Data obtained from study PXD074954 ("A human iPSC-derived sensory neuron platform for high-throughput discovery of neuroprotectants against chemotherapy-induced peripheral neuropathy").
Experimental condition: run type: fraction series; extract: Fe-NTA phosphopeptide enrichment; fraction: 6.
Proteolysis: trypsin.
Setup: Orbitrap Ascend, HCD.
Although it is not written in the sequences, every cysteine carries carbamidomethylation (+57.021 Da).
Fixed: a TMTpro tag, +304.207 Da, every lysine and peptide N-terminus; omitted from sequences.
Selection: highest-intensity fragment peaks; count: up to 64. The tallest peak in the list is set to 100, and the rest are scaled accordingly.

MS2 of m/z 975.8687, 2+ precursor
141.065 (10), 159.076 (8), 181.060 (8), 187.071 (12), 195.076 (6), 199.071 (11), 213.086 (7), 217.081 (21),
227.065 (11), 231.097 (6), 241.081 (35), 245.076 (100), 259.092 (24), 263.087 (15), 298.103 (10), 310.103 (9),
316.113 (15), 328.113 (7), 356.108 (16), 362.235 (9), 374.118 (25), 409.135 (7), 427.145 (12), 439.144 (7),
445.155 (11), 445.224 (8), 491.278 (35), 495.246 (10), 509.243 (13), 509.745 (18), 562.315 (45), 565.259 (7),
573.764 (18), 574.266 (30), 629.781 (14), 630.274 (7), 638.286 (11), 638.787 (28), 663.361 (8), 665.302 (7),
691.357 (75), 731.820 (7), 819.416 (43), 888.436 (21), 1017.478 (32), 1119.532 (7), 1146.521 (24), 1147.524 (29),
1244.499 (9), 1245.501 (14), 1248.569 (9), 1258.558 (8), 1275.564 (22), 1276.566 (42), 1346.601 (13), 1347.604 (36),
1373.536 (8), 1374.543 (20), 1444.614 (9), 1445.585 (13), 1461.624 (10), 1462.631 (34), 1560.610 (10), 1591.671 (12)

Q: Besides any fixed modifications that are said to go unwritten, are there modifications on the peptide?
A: Yes. Reportable: phosphorylation on S6.

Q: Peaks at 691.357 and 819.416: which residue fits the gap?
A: Difference 128.059, in line with glutamine (Q) (residue mass 128.059).

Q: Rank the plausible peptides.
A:
1) GEAEQS[Phospho]EEEADEED (prob. 99%)

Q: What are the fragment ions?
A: 159.076 -> internal AD-CO; 187.071 -> internal AD; 231.097 -> internal EE-CO; 241.081 -> internal EE-H2O; 245.076 -> y2-H2O; 259.092 -> internal EE; 263.087 -> y2; 298.103 -> internal EAD-H2O; 316.113 -> internal EAD; 362.235 -> b1; 374.118 -> y3-H2O; 445.155 -> internal EEAD; 491.278 -> b2; 562.315 -> b3; 663.361 -> a4; 691.357 -> b4; 819.416 -> b5; 888.436 -> b6-H3PO4; 1017.478 -> b7-H3PO4; 1146.521 -> b8-H3PO4; 1147.524 -> b8-H3PO4 iso1; 1244.499 -> b8; 1275.564 -> b9-H3PO4; 1346.601 -> b10-H3PO4; 1373.536 -> b9; 1461.624 -> b11-H3PO4